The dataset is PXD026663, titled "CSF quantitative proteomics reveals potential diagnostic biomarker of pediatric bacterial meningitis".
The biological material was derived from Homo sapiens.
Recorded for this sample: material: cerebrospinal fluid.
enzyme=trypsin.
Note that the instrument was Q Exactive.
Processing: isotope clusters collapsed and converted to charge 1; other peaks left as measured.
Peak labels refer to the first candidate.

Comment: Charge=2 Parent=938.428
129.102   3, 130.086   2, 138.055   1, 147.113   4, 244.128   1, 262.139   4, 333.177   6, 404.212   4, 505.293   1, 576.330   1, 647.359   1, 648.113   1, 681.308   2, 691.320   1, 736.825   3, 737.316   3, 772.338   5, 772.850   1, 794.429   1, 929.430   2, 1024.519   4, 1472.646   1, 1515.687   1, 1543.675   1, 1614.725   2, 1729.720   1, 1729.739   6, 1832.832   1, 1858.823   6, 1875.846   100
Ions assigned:
- 147.11: y1 +K
- 262.14: y2 +D
- 333.18: y3 +A
- 404.21: y4 +A
- 505.29: b3 +[+57.0215]-RYK
- 576.33: b4 +A
- 647.36: b5 +A
- 794.43: b6 +F
- 1024.52: b8 +TE
- 1472.65: b11 +C[+57.0215]C[+57.0215]Q
- 736.83: b11++
- 1543.68: b12 +A
- 772.34: b12++
- 1614.73: b13 +A
- 1729.74: b14 +D
- 129.10: y1-H2O
- 130.09: y1-NH3
- 244.13: y2-H2O
- 1515.69: a12
- 929.43: precursor-H2O++
- 1875.85: precursor
Sequences that fit: {"[+57.0215]-RYKAAFTEC[+57.0215]C[+57.0215]QAADK": "45%", "RYK[+57.0215]AAFTEC[+57.0215]C[+57.0215]QAADK": "25%"}
The peaks do not settle the modification site.
Measured neutral mass: 1874.841 Da